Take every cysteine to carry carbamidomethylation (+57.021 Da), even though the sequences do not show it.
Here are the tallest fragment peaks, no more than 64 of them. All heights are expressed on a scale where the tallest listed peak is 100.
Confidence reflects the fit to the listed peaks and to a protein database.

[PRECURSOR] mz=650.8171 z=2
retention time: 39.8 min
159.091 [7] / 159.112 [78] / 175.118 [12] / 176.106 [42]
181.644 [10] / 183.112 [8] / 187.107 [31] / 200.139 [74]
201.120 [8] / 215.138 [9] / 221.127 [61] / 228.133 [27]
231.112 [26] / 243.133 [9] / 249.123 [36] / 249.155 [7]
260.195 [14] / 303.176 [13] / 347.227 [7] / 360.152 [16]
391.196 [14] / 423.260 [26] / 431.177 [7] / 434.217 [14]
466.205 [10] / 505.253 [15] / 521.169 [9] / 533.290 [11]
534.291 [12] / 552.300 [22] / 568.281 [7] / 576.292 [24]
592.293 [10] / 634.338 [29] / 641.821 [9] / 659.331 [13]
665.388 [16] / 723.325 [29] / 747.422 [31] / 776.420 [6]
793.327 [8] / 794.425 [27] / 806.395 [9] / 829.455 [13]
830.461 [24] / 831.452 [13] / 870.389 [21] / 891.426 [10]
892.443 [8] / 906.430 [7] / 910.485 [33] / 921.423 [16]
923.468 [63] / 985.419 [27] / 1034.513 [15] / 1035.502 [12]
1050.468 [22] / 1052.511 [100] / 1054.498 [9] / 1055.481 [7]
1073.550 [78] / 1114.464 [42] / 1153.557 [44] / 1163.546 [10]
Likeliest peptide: FTEEEIEYLK (prob. 0.99)
Theoretical neutral mass: 1299.6234 Da; Mass error: -2.9 ppm; Explained intensity: 33%; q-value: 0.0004; From protein: Nicotinate phosphoribosyltransferase (NPT1, P39683); Species: Saccharomyces cerevisiae; Observed mass: 1299.620 Da; Residues the ladder does not order: L9-K10
Ion assignments:
  1052.511 y8
  923.468 y7
  221.127 a2
  1153.557 y9
  249.123 b2
  794.425 y6
  231.112 b2-H2O
  423.260 y3
  552.300 y4
  665.388 y5
  360.152 b3-H2O
  260.195 y2
  534.291 y4-H2O
  568.281 y9-H2O++
  776.420 y6-H2O

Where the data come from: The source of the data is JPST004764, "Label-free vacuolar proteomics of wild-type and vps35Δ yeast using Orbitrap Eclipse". The sample analysed here came from Saccharomyces cerevisiae. Sample conditions: strain: BY4741; material: isolated vacuoles; genotype: vps35 deletion; time: stationary phase. Protein digestion was performed with trypsin. Tandem mass spectra were obtained on Orbitrap Eclipse by means of HCD fragmentation.